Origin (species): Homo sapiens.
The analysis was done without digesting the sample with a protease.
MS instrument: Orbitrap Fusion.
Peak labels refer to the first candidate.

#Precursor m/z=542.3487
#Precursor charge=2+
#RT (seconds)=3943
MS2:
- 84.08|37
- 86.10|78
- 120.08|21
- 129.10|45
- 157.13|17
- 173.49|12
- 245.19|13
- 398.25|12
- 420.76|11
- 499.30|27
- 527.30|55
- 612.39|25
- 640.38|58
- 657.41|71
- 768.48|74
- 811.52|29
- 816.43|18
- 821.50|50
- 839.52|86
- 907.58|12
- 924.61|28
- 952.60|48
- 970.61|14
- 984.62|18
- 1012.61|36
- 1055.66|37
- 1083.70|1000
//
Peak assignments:
immonium K-NH3 84.08
immonium L/I 86.10
y2 245.19
b3 398.25
a4 499.30
b4 527.30
a5 612.39
b5 640.38
b6 768.48
a7 811.52
b7-H2O 821.50
b7 839.52
a8 924.61
b8 952.60
precursor 1083.70
Sequence: RLQELKALL - very high, 99%
Mods: none
Calculated mass: 1082.6812 Da
Source protein: Mitochondrial potassium channel (CCDC51, Q96ER9)
Residues: 226-234
Observed mass: 1082.683 Da
Order taken from the database: R1-Q3